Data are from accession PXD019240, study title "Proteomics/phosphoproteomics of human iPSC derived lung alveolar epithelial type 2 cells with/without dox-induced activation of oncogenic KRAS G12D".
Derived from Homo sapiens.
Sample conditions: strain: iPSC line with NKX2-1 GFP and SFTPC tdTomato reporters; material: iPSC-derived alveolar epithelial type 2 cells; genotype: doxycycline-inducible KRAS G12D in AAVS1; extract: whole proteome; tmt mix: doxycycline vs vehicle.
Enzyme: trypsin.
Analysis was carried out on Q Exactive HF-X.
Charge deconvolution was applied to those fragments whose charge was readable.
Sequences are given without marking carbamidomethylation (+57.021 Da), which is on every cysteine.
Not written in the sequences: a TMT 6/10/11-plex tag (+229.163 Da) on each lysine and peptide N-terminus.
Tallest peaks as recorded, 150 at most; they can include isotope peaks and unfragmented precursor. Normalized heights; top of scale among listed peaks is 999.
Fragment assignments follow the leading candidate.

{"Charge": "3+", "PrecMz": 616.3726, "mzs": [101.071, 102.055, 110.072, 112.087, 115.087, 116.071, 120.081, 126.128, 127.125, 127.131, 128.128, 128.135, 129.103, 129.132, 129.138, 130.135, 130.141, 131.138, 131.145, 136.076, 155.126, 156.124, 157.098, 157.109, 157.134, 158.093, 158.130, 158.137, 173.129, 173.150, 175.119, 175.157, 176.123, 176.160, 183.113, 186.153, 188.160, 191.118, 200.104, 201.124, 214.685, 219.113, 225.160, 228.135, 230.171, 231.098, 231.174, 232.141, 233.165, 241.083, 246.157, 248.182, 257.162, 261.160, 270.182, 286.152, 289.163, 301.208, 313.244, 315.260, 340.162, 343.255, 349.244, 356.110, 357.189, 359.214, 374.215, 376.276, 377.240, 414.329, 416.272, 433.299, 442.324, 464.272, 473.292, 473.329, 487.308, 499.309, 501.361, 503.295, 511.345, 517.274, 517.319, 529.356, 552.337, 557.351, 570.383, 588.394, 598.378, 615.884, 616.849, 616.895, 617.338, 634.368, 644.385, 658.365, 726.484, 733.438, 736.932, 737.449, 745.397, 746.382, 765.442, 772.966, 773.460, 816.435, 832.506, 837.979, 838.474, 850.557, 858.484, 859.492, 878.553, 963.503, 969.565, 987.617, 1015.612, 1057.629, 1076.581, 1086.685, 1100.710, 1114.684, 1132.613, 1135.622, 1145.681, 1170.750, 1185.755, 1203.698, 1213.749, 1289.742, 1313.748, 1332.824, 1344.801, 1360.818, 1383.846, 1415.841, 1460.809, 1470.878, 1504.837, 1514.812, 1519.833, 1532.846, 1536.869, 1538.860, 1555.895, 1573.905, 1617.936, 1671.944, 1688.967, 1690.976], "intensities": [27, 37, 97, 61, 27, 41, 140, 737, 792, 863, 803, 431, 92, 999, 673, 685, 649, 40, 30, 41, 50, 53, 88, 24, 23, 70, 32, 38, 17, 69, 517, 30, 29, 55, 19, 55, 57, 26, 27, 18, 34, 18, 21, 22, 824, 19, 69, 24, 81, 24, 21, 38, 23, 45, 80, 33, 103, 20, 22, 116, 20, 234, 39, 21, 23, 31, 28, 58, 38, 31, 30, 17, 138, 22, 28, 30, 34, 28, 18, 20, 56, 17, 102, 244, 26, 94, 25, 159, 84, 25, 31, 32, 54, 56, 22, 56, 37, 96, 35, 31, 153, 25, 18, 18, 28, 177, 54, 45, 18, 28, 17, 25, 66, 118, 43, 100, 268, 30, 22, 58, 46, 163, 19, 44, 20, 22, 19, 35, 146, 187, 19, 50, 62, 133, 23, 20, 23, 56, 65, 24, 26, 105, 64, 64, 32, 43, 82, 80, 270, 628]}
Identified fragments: reporter ion = 129.132; reporter ion = 127.131; intact tag = 230.171; reporter ion = 128.128; reporter ion = 127.125; reporter ion = 126.128; reporter ion = 130.135; reporter ion = 129.138; reporter ion = 130.141; y1 = 175.119; reporter ion = 128.135; b5 = 1015.612; b6 = 1114.684; b7 = 1213.749; F immonium = 120.081; b8 = 1360.818; a5 = 987.617; H immonium = 110.072; y6 = 733.438; b7-H2O^2 = 598.378; y1-NH3 = 158.093; intact tag+i = 231.174; b4 = 878.553; R-NH3 immonium = 112.087; a6 = 1086.685; y11 = 1470.878; y5 = 634.368; y7 = 832.506; a8 = 1332.824; y8 = 969.565; reporter ion = 131.138; a1 = 349.244; b1 = 377.240; y2-NH3 = 286.152; b9^2 = 737.449; reporter ion = 131.145; y1+i = 176.123; b5-H2O^2 = 499.309; y3 = 374.215; a4 = 850.557; Q immonium = 101.071; y1-H2O = 157.109; y10 = 1383.846; y3-NH3 = 357.189; b2 = 464.272; a7 = 1185.755; b10^2 = 772.966
Leading candidate: FSGKHVVFIAQR (confident)
Modifications: only the fixed ones; Formula: C81[13C]8H141N21[15N]2O19; Calculated monoisotopic mass: 1846.0983 Da; Bonds covered: 10 of 11; Source protein: Small ribosomal subunit protein eS7 (RPS7, P62081); Location: 87-98; Taxon: Homo sapiens; Neutral mass: 1846.096 Da; Residues the ladder does not order: G3-K4